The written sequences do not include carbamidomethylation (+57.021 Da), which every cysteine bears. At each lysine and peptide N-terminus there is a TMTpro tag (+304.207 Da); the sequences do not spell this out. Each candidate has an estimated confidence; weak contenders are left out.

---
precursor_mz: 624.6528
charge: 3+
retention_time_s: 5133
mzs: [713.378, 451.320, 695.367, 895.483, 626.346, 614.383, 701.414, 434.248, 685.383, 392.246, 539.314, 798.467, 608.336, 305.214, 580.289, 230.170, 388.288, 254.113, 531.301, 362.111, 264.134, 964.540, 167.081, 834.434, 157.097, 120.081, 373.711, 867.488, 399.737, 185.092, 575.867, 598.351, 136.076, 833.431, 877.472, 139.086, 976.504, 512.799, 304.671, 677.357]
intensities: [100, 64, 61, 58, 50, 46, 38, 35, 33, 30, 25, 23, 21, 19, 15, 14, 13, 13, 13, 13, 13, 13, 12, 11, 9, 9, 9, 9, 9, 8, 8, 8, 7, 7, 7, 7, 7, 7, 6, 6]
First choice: SFSSPPS(ph)PSYK (99%)
Elemental formula: C70[13C]14H129N14[15N]4O27P | Cleavages seen: 8 of 10 | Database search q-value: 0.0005 | Protein: Uncharacterized protein C6orf132 homolog (Q91Z58) | Taxon: Mus musculus
Explained peaks:
451.320: y1
614.383: y2
701.414: y3
798.467: y4
399.737: y4++
580.289: y7++
392.246: b1
539.314: b2
626.346: b3
713.378: b4
867.488: y5-H3PO4
434.248: y5-H3PO4++
964.540: y6-H3PO4
531.301: y7-H3PO4++
608.336: b3-H2O
695.367: b4-H2O
976.504: b7-H3PO4
598.351: a3
685.383: a4
157.097: int SP-CO
167.081: int SP-H2O
185.092: int SP
362.111: int PPS(ph)
120.081: imm(F)
136.076: imm(Y)
305.214: cleaved tag

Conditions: organism=Mus musculus. Conditions of this sample: material: pancreas tissue; extract: phosphopeptide enrichment (Fe-NTA). Digestion was done with trypsin. Mass spectrometer Orbitrap Fusion Lumos, fragmentation HCD.